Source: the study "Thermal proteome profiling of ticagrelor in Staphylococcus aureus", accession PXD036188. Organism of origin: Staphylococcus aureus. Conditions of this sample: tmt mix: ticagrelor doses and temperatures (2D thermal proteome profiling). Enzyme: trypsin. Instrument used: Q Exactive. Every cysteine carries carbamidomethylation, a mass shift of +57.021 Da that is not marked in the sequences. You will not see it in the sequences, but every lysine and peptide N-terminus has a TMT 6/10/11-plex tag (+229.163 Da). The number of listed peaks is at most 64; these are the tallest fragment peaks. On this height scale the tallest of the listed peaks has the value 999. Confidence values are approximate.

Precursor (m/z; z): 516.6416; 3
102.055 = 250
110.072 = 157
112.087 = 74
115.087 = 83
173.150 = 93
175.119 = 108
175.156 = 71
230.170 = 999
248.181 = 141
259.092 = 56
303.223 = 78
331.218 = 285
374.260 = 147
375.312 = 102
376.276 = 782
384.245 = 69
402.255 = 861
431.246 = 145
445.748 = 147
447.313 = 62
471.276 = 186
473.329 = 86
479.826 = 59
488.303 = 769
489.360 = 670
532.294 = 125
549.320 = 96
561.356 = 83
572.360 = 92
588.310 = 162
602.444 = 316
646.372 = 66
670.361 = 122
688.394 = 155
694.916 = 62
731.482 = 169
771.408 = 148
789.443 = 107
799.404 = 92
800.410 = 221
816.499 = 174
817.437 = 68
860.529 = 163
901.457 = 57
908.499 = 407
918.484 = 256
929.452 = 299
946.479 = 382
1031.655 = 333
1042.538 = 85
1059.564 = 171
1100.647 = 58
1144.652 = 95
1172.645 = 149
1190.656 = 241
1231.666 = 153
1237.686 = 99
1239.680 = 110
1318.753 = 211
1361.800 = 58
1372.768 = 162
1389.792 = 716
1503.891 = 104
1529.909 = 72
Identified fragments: 376.28 y1 +K, 489.36 y2 +I, 602.44 y3 +I, 731.48 y4 +E, 860.53 y5 +E, 431.25 b2 +SN, 532.29 b3 +T, 688.39 b4 +R, 817.44 b5 +E, 946.48 b6 +E, 1059.56 b7 +I, 1172.65 b8 +I, 1100.65 y7-NH3, 800.41 b5-NH3, 929.45 b6-NH3, 1042.54 b7-NH3, 789.44 a5, 918.48 a6, 1144.65 a8, 102.06 imm(E), 112.09 imm(R-NH3), 230.17 whole tag
Candidates:
- SNTREEIIK - 0.99
Calculated mass: 1546.9085 Da; Explained intensity: 44%; Order taken from the database: S1-N2